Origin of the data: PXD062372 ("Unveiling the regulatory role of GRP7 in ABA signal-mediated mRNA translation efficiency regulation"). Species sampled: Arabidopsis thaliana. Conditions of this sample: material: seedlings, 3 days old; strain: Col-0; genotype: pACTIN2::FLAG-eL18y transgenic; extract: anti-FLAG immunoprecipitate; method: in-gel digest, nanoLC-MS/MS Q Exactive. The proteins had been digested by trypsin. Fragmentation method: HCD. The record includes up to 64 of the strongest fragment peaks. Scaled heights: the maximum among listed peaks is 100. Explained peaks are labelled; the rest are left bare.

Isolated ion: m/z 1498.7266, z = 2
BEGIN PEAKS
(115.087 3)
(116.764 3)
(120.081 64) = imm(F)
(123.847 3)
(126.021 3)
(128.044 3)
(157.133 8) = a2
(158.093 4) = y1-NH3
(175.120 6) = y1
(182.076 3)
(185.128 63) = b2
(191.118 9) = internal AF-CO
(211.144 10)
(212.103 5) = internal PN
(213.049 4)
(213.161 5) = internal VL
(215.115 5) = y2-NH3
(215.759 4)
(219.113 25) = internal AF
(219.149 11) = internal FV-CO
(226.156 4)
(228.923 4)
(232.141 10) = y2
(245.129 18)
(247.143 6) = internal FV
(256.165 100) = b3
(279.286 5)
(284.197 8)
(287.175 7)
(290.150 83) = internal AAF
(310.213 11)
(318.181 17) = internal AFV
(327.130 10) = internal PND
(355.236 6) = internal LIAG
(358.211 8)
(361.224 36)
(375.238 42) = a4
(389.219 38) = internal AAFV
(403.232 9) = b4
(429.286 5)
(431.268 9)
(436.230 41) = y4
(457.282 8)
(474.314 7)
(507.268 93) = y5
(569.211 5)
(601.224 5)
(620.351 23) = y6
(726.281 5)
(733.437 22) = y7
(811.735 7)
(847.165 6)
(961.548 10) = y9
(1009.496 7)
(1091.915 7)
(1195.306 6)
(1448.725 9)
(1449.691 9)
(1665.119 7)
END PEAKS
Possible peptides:
- IAAFVPNDGC[Carbamidomethyl]LNYIEENDEVLIAGFGR [high, 90%]
Formula: C133H202N34O43S
Calculated mass: 2995.4386 Da
Precursor error: +0.0 ppm
Matched intensity: 75%
Bonds covered: 10 of 26
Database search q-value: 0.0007
Observed mass: 2995.439 Da
Order not fixed by the main ion series: I1-A2, V5-D18, E19-V20, G24-F25